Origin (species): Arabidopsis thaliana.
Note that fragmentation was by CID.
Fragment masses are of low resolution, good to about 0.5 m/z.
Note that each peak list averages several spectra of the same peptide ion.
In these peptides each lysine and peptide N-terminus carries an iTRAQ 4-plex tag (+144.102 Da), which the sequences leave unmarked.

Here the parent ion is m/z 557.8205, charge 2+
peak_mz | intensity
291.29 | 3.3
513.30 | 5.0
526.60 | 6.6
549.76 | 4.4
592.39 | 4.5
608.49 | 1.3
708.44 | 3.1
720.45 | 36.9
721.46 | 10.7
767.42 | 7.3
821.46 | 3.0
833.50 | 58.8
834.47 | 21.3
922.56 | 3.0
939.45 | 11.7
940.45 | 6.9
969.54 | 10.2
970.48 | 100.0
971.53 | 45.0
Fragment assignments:
* 708.44 = b5-18
* 720.45 = y6
* 721.46 = y6+i
* 821.46 = b6-18
* 833.50 = y7
* 834.47 = y7+i
* 922.56 = b7-18
Top hit: HIETTLTR
Confidence in the match: good, 90%
Next best: none
Modified residues: only the fixed ones
Calculated monoisotopic mass: 1113.6264 Da
Order taken from the database: E3-R8